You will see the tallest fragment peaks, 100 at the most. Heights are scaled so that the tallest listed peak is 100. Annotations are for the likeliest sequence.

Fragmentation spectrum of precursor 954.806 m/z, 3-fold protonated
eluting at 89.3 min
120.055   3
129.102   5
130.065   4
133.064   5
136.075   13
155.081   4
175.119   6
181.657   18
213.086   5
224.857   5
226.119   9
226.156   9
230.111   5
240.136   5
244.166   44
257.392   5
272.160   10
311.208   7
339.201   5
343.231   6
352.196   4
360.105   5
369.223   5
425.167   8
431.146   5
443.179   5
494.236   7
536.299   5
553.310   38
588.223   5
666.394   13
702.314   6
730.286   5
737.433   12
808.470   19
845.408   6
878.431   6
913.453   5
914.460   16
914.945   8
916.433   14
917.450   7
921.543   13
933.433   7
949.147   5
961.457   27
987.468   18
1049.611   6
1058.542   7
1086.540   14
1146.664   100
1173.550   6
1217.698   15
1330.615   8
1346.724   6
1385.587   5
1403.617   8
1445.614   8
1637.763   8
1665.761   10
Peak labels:
1146.664  y12
553.310  y5
808.470  y8
987.468  b10
1217.698  y13
1086.540  b11
916.433  b9
666.394  y6
921.543  y9
737.433  y7
226.119  int APG
1445.614  b14
1330.615  b13
494.236  b10++
1058.542  a11
1049.611  y11
1346.724  y14
845.408  b8
175.119  y1
949.147  precursor-NH3+++
360.105  int DED
369.223  y3
339.201  int PGAI
230.111  int SAA
352.196  y3-NH3
155.081  int PG
Hits:
- AREQMSAAAAVDEDAEAPGAIAALPSPPR	0.99
Chemical formula: C120H196N36O43S | Bonds covered: 17 of 28 | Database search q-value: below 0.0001 | Source protein: Probable fatty acid synthase Fas (Fatty acid synthetase) (fas, P95029) | Organism: Mycobacterium tuberculosis | Neutral mass: 2861.396 Da | Order not shown by the fragments: A1-A8, D12-E13, G19-A20, P25-S26

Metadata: The sample originates from Mycobacterium tuberculosis H37Rv. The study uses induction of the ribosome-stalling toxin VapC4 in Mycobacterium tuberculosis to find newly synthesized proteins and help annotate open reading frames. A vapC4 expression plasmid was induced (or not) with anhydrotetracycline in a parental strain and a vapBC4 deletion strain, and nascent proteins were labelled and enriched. Digestion: trypsin. Mass spectrometer used: Orbitrap Eclipse.